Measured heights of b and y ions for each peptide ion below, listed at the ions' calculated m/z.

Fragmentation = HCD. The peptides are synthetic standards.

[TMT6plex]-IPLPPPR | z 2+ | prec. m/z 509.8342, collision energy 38
175.119 11 y1
233.642 3 y4^2
272.172 3 y2
343.254 69 b1
369.224 6 y3
440.307 4 b2
466.277 33 y4
553.391 47 b3
579.361 3 y5
650.444 2 b4
676.414 100 y6

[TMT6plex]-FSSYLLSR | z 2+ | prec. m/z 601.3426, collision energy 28
175.119 67 y1
262.151 7 y2
375.235 5 y3
377.239 26 b1
464.271 10 b2
488.319 5 y4
551.303 18 b3
651.382 6 y5
714.366 74 b4
738.414 13 y6
825.446 48 y7
827.450 100 b5
940.534 49 b6
1027.566 35 b7

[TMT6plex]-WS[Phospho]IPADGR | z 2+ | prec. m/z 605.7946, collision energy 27
175.119 3 y1
232.140 100 y2
347.167 2 y3
416.250 6 b1
515.257 22 y5
583.248 6 b2
628.341 15 y6
696.332 4 b3
979.449 14 b6

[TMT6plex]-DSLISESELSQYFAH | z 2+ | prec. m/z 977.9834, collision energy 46
156.077 100 y1
227.114 25 y2
345.197 26 b1
374.182 4 y3
432.229 42 b2
545.313 64 b3
658.397 50 b4
745.429 21 b5
874.472 21 b6
961.504 15 b7
1090.547 24 b8
1203.631 5 b9